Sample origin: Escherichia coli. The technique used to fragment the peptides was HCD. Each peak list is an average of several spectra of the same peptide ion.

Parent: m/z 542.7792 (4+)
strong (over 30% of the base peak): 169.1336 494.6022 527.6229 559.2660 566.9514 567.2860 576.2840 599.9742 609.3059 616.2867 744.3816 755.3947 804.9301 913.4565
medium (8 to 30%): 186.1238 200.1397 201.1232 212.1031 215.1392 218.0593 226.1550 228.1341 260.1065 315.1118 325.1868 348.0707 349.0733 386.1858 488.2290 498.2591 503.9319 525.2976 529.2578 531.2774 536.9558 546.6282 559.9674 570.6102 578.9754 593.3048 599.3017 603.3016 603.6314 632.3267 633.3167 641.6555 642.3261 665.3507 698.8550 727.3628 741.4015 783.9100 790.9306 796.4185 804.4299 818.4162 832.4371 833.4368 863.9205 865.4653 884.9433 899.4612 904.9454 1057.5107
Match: RMEAAGKPTDKPNLVC(cam)GPVQ [very strong, 99%]
Mods: carbamidomethylation on C16; Intensity explained: 49%; Cleavages seen: 12 of 19; Stretches of unproven order: R1-A4, P8-D10, P12-N13, V19-Q20
Identified fragments: 488.2290: b4, 559.2660: b5, 616.2867: b6, 744.3816: b7, 1057.5107: b10, 529.2578: b10++, 593.3048: b11++, 698.8550: b13++, 755.3947: b14++, 503.9319: b14+++, 804.9301: b15++, 536.9558: b15+++, 884.9433: b16++, 913.4565: b17++, 609.3059: b17+++, 641.6555: b18+++, 228.1341: y2-H2O, 325.1868: y3-H2O, 633.3167: b12-NH3++, 796.4185: b15-NH3++, 904.9454: b17-NH3++, 531.2774: a5, 186.1238: internal GK, 212.1031: internal PN, 218.0593: internal C(cam)G, 226.1550: internal KP, 260.1065: internal VC(cam), 315.1118: internal C(cam)GP